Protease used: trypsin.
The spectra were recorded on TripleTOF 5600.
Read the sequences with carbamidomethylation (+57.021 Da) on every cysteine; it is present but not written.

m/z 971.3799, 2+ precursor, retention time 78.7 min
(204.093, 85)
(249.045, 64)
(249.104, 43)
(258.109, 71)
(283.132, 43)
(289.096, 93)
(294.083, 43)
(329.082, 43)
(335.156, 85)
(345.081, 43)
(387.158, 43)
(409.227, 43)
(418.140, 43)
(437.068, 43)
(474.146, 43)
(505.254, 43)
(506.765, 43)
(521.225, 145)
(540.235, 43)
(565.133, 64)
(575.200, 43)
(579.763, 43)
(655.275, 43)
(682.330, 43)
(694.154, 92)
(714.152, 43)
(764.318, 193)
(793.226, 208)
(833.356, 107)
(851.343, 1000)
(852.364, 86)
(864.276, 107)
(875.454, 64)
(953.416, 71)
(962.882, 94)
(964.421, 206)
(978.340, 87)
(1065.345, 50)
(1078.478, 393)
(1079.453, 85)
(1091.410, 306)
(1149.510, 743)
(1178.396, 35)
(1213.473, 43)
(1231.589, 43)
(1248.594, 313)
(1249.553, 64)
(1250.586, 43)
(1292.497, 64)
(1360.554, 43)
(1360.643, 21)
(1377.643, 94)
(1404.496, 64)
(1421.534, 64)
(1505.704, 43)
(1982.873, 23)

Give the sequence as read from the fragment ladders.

The 2+ precursor ion, m/z 971.3799, has neutral mass 1940.745 Da.

y series, C-terminal residue first, counted from water plus a proton (19.018):
y2 335.156: +316.138 = perhaps C(+57.02) + R (order unknown)
y3 521.225: +186.069 = W
y5 764.318: +243.093 = perhaps D + Q, or E + N, or G + W (order unknown)
y6 851.343: +87.025 = S
y7 964.421: +113.078 = L/I
y8 1078.478: +114.057 = N
y9 1149.510: +71.032 = A
y10 1248.594: +99.084 = V
y11 1377.643: +129.049 = E
Step from the final y ion to the whole peptide (MH+): 564.11 = an unresolved gap

b series, reading in from the N-terminus, initial value a proton (1.007):
b? 565.133: +564.126 = an unresolved gap
b? 864.276: +299.143 = an unresolved gap
b? 1091.410: +227.134 = perhaps A + R, or L/I + N, or Q + V (order unknown)
b? 1292.497: +201.087 = perhaps N + S (order unknown)
b? 1421.534: +129.037 = E
Delta (MH+ - H2O - last b): 502.21 = an unresolved gap

The complement of y 764.318 lies 114.06 from b 1292.497: N

Putting the steps together: [564.126 Da]EVANLSNEW[316.138 Da]. This is not a full sequence. L = Leu or Ile.

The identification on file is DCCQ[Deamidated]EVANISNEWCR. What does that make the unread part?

Gap 564.126 -> DC[Carbamidomethyl]C[Carbamidomethyl]Q[Deamidated] (564.131)
Gap 316.138 -> C[Carbamidomethyl]R (316.132)
The whole peptide comes to 1940.745 Da, against 1940.745 measured.

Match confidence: 85%
Explained peaks: 335.156 is y2, 521.225 is y3, 764.318 is y5, 851.343 is y6, 964.421 is y7, 1078.478 is y8, 1149.510 is y9, 1248.594 is y10, 1377.643 is y11, 565.133 is b4, 864.276 is b7, 978.340 is b8, 1091.410 is b9, 1292.497 is b11, 1421.534 is b12, 1404.496 is b12-NH3, 962.882 is precursor-NH3++